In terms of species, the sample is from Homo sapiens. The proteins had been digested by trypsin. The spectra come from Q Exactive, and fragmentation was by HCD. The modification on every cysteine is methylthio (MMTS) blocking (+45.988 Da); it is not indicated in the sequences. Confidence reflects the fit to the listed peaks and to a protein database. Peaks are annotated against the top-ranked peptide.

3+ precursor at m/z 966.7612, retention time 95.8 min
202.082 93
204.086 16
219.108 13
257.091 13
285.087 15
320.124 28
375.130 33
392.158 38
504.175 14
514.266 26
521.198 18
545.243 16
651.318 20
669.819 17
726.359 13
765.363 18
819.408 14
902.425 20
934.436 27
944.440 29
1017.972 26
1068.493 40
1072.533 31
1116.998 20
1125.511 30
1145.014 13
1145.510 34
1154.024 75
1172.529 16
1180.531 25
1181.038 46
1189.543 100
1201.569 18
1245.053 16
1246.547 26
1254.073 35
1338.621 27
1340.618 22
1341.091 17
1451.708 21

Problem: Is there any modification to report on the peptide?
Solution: Yes, the following: oxidation to kynurenine on W3.

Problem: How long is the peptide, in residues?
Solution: Residues: 25.

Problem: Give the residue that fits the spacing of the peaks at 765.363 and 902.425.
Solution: Delta = 137.062; match: histidine (H) (residue mass 137.059).

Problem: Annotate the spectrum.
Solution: [(514.266, "y4"), (651.318, "y5"), (765.363, "y6"), (902.425, "y7"), (1072.533, "y9"), (1201.569, "y10"), (1338.621, "y11"), (669.819, "y11^2"), (1451.708, "y12"), (726.359, "y12^2"), (819.408, "y14^2"), (944.440, "y16^2"), (1017.972, "y17^2"), (1068.493, "y18^2"), (1125.511, "y19^2"), (1154.024, "y20^2"), (1189.543, "y21^2"), (1254.073, "y22^2"), (202.082, "b2"), (392.158, "b3"), (521.198, "b4"), (1116.998, "y19-NH3^2"), (1145.014, "y20-H2O^2"), (1145.510, "y20-NH3^2"), (1180.531, "y21-H2O^2"), (1181.038, "y21-NH3^2"), (1245.053, "y22-H2O^2"), (375.130, "b3-NH3"), (504.175, "b4-NH3"), (320.124, "internal W(kyn)E")]

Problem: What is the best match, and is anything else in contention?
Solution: SNW(kyn)EAGNTFTCSVLHEGLHNHHTEK - 0.90

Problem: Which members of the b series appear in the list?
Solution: b2, b3 and b4.